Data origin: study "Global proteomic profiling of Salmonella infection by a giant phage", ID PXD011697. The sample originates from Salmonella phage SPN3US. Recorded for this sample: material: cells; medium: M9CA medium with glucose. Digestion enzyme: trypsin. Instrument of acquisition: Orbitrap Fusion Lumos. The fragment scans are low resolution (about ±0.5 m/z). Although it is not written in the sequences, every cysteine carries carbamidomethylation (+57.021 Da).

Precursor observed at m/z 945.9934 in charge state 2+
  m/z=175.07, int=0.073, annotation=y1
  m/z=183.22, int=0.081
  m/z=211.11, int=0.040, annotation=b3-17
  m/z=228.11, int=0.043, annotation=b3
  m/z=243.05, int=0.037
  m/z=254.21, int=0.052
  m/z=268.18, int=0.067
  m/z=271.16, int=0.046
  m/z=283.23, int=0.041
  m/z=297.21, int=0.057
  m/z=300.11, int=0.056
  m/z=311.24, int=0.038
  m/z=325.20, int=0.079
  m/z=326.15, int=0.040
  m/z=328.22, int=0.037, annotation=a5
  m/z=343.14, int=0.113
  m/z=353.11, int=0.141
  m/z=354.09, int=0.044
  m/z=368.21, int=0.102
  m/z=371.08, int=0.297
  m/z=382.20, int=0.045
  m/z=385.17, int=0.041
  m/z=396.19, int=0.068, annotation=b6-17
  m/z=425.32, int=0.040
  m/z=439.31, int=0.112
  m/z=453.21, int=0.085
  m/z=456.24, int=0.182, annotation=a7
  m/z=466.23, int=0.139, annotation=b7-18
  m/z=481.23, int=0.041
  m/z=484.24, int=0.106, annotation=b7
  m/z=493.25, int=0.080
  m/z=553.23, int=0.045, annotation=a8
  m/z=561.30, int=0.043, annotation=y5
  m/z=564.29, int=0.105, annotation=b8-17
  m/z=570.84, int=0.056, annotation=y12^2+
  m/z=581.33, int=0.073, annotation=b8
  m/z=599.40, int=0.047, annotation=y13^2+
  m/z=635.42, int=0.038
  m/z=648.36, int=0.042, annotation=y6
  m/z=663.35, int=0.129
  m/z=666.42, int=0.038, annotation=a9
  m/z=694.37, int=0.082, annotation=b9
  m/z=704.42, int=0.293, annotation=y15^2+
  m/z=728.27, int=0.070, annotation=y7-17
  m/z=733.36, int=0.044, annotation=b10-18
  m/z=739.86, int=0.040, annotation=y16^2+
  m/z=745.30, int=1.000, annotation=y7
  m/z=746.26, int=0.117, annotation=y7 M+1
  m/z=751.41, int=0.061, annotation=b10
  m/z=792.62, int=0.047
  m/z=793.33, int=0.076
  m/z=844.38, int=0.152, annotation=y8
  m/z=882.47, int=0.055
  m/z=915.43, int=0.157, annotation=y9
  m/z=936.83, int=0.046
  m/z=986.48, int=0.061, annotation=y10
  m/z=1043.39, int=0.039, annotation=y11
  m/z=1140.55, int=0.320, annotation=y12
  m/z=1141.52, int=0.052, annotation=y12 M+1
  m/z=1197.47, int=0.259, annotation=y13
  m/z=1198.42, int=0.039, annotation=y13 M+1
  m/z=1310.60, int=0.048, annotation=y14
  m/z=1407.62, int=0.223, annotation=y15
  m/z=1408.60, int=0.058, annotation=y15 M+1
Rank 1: IGGAGGAPLGPGAAVPSGTNNR
Reliability: 99%
Could also be: none
Modifications: none
Cleavages seen: 14 of 21
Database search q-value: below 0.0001
Protein: Receptor-recognising protein Gp38 domain-containing protein (SPN3US_0155, G5DEP8)
Location: 439-460
Observed mass: 1889.972 Da
Order not fixed by the main ion series: I1-G3, A4-G6, G18-N21